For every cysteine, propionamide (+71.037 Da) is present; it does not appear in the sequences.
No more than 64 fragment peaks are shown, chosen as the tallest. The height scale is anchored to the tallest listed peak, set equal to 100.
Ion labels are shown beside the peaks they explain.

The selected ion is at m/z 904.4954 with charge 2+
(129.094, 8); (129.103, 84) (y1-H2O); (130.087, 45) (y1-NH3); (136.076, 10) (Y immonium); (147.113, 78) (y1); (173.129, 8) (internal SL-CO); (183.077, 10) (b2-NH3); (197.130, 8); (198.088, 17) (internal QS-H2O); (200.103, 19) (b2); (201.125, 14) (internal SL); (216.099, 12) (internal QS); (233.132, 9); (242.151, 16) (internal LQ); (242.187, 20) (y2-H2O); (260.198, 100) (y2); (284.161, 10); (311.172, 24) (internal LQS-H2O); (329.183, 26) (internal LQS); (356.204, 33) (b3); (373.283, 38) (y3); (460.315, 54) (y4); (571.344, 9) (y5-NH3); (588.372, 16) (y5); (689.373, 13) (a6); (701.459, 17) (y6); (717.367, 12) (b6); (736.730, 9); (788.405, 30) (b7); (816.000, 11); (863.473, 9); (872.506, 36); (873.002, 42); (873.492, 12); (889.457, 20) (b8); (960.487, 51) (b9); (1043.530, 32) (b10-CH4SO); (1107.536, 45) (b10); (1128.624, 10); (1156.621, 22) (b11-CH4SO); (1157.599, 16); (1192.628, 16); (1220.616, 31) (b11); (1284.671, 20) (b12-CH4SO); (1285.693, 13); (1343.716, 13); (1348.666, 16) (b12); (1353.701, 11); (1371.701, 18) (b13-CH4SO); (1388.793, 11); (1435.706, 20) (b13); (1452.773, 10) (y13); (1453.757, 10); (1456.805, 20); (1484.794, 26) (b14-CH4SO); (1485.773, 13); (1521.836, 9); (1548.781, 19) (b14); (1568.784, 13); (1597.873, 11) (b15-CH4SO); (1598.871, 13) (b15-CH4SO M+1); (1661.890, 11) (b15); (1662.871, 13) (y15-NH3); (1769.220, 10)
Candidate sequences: {"QARPTYATAM[Oxidation]LQSLLK": "98%"}
Molecular formula: C79H134N22O24S
Theoretical neutral mass: 1806.9662 Da
Explained intensity: 77%
Cleavages seen: 12 of 15
Source protein: Unconventional myosin-VI (MYO6, Q9UM54)
Protein's organism: Homo sapiens
Measured neutral mass: 1806.976 Da
Residues the ladder does not order: Q1-A2, P4-Y6

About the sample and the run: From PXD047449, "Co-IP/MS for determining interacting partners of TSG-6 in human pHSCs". organism=Homo sapiens. The sample: material: primary hepatic stellate cells; treatment: vehicle (PBS); time: 1 h; extract: anti-His tag co-immunoprecipitation. The sample was digested using trypsin. Instrument: Orbitrap Fusion; fragmentation: HCD.